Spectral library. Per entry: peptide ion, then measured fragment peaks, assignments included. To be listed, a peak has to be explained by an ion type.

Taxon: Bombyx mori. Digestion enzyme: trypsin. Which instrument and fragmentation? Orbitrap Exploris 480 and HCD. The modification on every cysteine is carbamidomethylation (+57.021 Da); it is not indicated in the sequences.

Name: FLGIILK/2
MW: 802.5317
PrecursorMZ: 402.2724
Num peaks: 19
86.097 48 immonium L/I
120.081 100 immonium F
129.102 8 y1-H2O
130.086 4 y1-NH3
143.118 2 LG-CO internal
147.113 11 y1
171.113 6 LG internal
199.181 3 II-CO internal
227.176 2 II internal
233.165 34 a2
242.186 3 y2-H2O
260.197 19 y2
261.160 4 b2
284.197 27 LGI internal
318.181 2 b3
373.282 7 y3
397.281 6 LGII internal
543.387 26 y5
656.471 10 y6
Reliability: very strong